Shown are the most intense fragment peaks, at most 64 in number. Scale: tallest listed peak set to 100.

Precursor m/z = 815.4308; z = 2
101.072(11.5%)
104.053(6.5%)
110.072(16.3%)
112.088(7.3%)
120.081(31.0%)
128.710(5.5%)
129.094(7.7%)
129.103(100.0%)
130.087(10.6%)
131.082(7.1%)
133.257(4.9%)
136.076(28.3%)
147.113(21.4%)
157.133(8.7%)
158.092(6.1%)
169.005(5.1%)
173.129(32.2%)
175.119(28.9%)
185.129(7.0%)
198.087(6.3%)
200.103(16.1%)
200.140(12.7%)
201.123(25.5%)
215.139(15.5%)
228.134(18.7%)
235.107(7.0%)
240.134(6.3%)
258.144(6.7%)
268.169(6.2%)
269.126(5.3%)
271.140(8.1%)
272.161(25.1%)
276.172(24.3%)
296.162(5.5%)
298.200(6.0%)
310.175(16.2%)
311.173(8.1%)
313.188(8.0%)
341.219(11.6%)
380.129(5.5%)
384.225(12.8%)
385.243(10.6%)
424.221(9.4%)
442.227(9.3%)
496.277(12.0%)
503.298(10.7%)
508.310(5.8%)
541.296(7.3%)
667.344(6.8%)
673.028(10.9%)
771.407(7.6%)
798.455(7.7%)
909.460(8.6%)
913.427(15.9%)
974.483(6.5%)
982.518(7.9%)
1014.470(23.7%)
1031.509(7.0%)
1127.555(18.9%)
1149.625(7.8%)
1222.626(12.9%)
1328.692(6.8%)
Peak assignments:
120.08: imm(F)
129.10: y1-H2O
130.09: y1-NH3
136.08: imm(Y)
147.11: y1
272.16: internal-LTG
276.17: b2
310.18: y2
341.22: internal-NLL
385.24: internal-LLTG
496.28: y4
503.30: b4
913.43: y9
1014.47: y10
1127.56: y11
1222.63: y12-H2O
Candidate peptides:
1) FKNLLTGSGSESVYK (0.99)
Formula: C73H116N18O24 | Precursor error: +3.7 ppm | Share of listed intensity explained: 46% | Bonds covered: 7 of 14 | Protein: Elongation factor P (efp, Q7WLA9) | Position in protein: 41-55 | Order not fixed by the main ion series: F1-K2, N3-L4, G7-E11, S12-V13

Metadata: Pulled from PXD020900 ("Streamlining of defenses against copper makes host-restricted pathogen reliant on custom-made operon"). Organism(s): Bordetella bronchiseptica. The study examines how Bordetella species cope with copper excess. Bacteria grown in Stainer-Scholte medium with or without 2 mM CuSO4 were analysed by shotgun proteomics of soluble and insoluble fractions to find copper-induced proteins. Experimental condition: material: cells; medium: Stainer-Scholte medium. The peptides result from digestion with trypsin. The peptides were measured on Q Exactive.